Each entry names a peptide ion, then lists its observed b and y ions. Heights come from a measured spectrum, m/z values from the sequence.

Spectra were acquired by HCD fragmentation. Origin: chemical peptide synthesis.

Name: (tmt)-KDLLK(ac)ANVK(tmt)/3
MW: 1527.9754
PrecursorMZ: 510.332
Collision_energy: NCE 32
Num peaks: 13
376.276 100 y1
415.768 4 y5²⁺
435.287 22 b5²⁺
470.805 10 b6²⁺
473.292 26 b2
475.344 27 y2
577.361 12 b8²⁺
586.376 63 b3
589.387 74 y3
660.424 78 y4
699.460 48 b4
830.530 18 y5
869.566 12 b5

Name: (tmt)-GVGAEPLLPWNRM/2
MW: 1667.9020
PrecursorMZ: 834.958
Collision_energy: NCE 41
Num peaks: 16
287.192 51 b1
306.159 6 y2
386.260 27 b2
420.202 6 y3
443.282 31 b3
514.319 48 b4
606.282 6 y4
643.361 100 b5
703.334 38 y5
740.414 35 b6
816.419 9 y6
853.498 55 b7
966.582 22 b8
1026.555 55 y8
1283.656 6 y11
1382.725 6 y12

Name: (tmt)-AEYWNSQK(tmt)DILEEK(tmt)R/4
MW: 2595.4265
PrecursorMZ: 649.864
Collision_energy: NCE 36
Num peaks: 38
175.119 33 y1
266.692 69 y2²⁺
301.207 14 b1
331.213 29 y3²⁺
395.735 3 y4²⁺
430.250 31 b2
452.277 4 y5²⁺
496.977 2 y8³⁺
508.819 100 y6²⁺
532.377 4 y2
539.663 3 y9³⁺
566.332 6 y7²⁺
568.673 6 y10³⁺
593.313 32 b3
606.688 4 y11³⁺
661.419 3 y3
668.714 4 y12³⁺
723.069 8 y13³⁺
733.396 4 b8²⁺
744.961 3 y8²⁺
766.083 7 y14³⁺
779.393 10 b4
790.909 48 b9²⁺
808.112 21 b14³⁺
847.451 6 b10²⁺
852.506 6 y10²⁺
893.435 6 b5
903.546 3 y5
903.993 3 b11²⁺
909.528 4 y11²⁺
968.514 5 b12²⁺
980.468 2 b6
1002.568 3 y12²⁺
1016.630 3 y6
1033.036 5 b13²⁺
1084.099 1 y13²⁺
1108.526 2 b7
1131.657 1 y7

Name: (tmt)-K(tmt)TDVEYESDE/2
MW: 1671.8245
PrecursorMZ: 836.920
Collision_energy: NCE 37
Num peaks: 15
148.060 12 y1
263.087 11 y2
350.119 3 y3
516.310 100 b5²⁺
587.428 8 b1
597.842 32 b6²⁺
662.363 34 b7²⁺
688.476 1 b2
705.879 7 b8²⁺
763.393 16 b9²⁺
803.503 20 b3
902.571 5 b4
1031.614 15 b5
1194.677 3 b6
1323.720 1 b7